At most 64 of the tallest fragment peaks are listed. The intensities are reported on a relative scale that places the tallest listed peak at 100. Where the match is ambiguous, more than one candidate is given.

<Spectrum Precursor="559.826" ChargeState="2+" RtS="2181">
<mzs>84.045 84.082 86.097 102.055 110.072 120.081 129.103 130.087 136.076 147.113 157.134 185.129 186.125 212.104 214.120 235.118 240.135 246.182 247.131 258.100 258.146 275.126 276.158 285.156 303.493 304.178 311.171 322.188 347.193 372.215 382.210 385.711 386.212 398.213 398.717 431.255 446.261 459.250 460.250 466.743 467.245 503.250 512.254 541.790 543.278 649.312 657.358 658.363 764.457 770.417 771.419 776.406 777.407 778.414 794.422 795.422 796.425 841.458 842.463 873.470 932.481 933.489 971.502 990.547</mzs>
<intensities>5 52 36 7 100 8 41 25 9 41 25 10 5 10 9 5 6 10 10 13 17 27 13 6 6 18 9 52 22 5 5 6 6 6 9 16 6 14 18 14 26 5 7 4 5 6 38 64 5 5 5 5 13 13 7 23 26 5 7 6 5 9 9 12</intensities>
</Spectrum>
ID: KPELLYEVK, leaning, 65%; else KEPLLYEVK, doubtful, 25%
Measured neutral mass: 1117.637 Da
Peak identities (top candidate): [(147.11, "y1"), (246.18, "y2"), (764.46, "y6"), (990.55, "y8"), (873.47, "b7"), (129.10, "y1-H2O"), (130.09, "y1-NH3"), (84.05, "immonium E-H2O"), (84.08, "immonium K-NH3"), (86.10, "immonium L/I"), (102.06, "immonium E"), (136.08, "immonium Y")]

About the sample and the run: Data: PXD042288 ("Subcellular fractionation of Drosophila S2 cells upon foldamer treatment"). The sample was taken from Drosophila melanogaster. The study examines how synthetic foldamers that mimic double-stranded DNA affect the chromatin-bound proteome, with a focus on interference with the origin recognition complex. Drosophila cells were grown with 10 µM foldamer or without foldamer for 48 h, then separated into subcellular fractions for proteomic comparison. Cells were separated with a subcellular protein fractionation kit with an adapted MNase step, then digested by iST with SP3. Peptides were run on nanoLC C18 with a 50-min gradient and DDA on a Q Exactive HF or Orbitrap Exploris 480. Sample details: material: cultured cells; medium: Schneider's Drosophila medium; time: 48 h. Proteins were proteolysed with trypsin. Run on Q Exactive HF, fragmented with HCD.